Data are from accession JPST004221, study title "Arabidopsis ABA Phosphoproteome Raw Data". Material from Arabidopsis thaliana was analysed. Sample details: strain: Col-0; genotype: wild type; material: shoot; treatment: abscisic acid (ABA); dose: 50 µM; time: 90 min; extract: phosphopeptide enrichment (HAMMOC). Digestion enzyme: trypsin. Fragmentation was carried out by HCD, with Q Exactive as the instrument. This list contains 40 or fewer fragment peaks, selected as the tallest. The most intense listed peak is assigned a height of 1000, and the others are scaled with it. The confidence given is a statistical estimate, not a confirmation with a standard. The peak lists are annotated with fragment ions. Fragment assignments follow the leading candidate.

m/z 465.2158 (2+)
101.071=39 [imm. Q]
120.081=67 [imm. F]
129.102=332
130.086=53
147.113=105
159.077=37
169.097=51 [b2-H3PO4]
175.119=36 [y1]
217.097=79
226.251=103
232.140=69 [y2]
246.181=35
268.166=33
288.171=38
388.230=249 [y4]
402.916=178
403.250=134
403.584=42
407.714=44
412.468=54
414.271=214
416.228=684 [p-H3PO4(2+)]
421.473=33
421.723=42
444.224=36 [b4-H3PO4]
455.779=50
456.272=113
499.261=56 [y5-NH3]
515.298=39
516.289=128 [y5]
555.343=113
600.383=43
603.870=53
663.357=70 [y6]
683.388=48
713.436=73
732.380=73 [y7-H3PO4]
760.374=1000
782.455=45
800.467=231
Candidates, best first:
- VS[+79.9663]FQGVGR (confidence 0.99)
Mods: phosphorylation on S2
Monoisotopic mass: 928.4168 Da
Intensity explained: 32%
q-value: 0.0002
Measured neutral mass: 928.417 Da
Probable second peptide in the scan: KSWIPAVK (2+, m/z 464.78): 147.11: y1; 246.18: y2; 414.27: y4; 515.30: b4; 683.39: b6; 713.44: y6; 782.46: b7; 800.47: y7